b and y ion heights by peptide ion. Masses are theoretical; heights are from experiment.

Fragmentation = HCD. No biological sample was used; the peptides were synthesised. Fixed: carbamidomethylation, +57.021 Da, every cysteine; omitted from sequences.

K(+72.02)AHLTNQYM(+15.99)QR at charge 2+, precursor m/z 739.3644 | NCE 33
(175.119 m/z, 19) y1
(272.160 m/z, 18) b2
(303.178 m/z, 14) y2
(409.219 m/z, 100) b3
(450.213 m/z, 9) y3
(522.303 m/z, 27) b4
(603.788 m/z, 45) y9++
(613.276 m/z, 16) y4
(623.351 m/z, 7) b5
(639.306 m/z, 10) y10++
(855.378 m/z, 22) y6
(865.453 m/z, 9) b7
(956.425 m/z, 79) y7
(1028.516 m/z, 6) b8
(1069.510 m/z, 56) y8
(1206.568 m/z, 13) y9

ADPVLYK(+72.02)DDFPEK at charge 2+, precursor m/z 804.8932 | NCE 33
(147.113 m/z, 100) y1
(187.071 m/z, 15) b2
(284.124 m/z, 53) b3
(373.208 m/z, 73) y3
(383.193 m/z, 31) b4
(496.277 m/z, 20) b5
(520.277 m/z, 56) y4
(635.304 m/z, 23) y5
(750.330 m/z, 13) y6
(950.447 m/z, 47) y7
(1113.510 m/z, 99) y8
(1226.594 m/z, 84) y9
(1325.662 m/z, 13) y10

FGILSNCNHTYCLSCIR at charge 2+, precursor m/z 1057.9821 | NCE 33
(175.119 m/z, 46) y1
(205.097 m/z, 26) b2
(318.181 m/z, 54) b3
(448.234 m/z, 17) y3
(535.266 m/z, 35) y4
(648.350 m/z, 32) y5
(742.316 m/z, 18) y11++
(808.380 m/z, 48) y6
(842.853 m/z, 27) y13++
(971.444 m/z, 72) y7
(1072.491 m/z, 100) y8
(1144.520 m/z, 21) b10
(1209.550 m/z, 62) y9
(1323.593 m/z, 39) y10
(1597.667 m/z, 30) y12
(1684.699 m/z, 50) y13

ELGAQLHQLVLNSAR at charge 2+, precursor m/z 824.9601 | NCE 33
(175.119 m/z, 63) y1
(243.134 m/z, 100) b2
(246.156 m/z, 8) y2
(300.155 m/z, 16) b3
(333.188 m/z, 14) y3
(371.193 m/z, 10) b4
(375.201 m/z, 6) b7++
(447.231 m/z, 19) y4
(499.251 m/z, 11) b5
(519.296 m/z, 20) y9++
(560.315 m/z, 31) y5
(612.335 m/z, 4) b6
(659.383 m/z, 36) y6
(702.386 m/z, 4) b13++
(703.897 m/z, 6) y13++
(749.394 m/z, 12) b7
(772.468 m/z, 47) y7
(877.453 m/z, 10) b8
(900.526 m/z, 67) y8
(990.537 m/z, 4) b9
(1037.585 m/z, 58) y9
(1150.669 m/z, 25) y10

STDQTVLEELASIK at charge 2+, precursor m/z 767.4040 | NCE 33
(147.113 m/z, 14) y1
(189.087 m/z, 27) b2
(260.197 m/z, 9) y2
(304.114 m/z, 8) b3
(347.229 m/z, 26) y3
(418.266 m/z, 24) y4
(432.173 m/z, 8) b4
(531.350 m/z, 17) y5
(533.220 m/z, 11) b5
(632.289 m/z, 2) b6
(660.393 m/z, 20) y6
(789.435 m/z, 48) y7
(902.519 m/z, 100) y8
(1001.588 m/z, 51) y9
(1102.635 m/z, 45) y10
(1230.694 m/z, 6) y11
(1345.721 m/z, 11) y12

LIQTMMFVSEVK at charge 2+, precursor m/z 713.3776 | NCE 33
(147.113 m/z, 58) y1
(227.175 m/z, 100) b2
(246.181 m/z, 23) y2
(355.234 m/z, 16) b3
(375.224 m/z, 9) y3
(462.256 m/z, 70) y4
(561.324 m/z, 37) y5
(708.393 m/z, 43) y6
(839.433 m/z, 40) y7
(970.474 m/z, 46) y8
(1071.521 m/z, 51) y9
(1199.580 m/z, 27) y10

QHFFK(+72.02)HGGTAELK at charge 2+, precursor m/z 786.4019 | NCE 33
(147.113 m/z, 56) y1
(260.197 m/z, 59) y2
(266.125 m/z, 42) b2
(413.193 m/z, 16) b3
(618.346 m/z, 25) y6
(675.367 m/z, 66) y7
(722.373 m/z, 49) y12++
(812.426 m/z, 100) y8
(1012.542 m/z, 35) y9
(1159.611 m/z, 88) y10
(1306.679 m/z, 72) y11

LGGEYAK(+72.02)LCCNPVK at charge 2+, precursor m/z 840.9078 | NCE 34
(147.113 m/z, 100) y1
(171.113 m/z, 62) b2
(228.134 m/z, 72) b3
(343.234 m/z, 66) y3
(357.177 m/z, 37) b4
(457.277 m/z, 41) y4
(791.393 m/z, 32) b7

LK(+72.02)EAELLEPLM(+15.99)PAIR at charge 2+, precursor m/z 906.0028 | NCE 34
(175.119 m/z, 99) y1
(288.203 m/z, 14) y2
(314.207 m/z, 80) b2
(407.236 m/z, 9) y7++
(443.250 m/z, 67) b3
(456.293 m/z, 58) y4
(514.287 m/z, 13) b4
(603.328 m/z, 10) y5
(643.330 m/z, 18) b5
(813.465 m/z, 100) y7
(942.508 m/z, 64) y8
(1055.592 m/z, 48) y9
(1168.676 m/z, 29) y10
(1297.718 m/z, 16) y11
(1368.755 m/z, 15) y12
(1497.798 m/z, 18) y13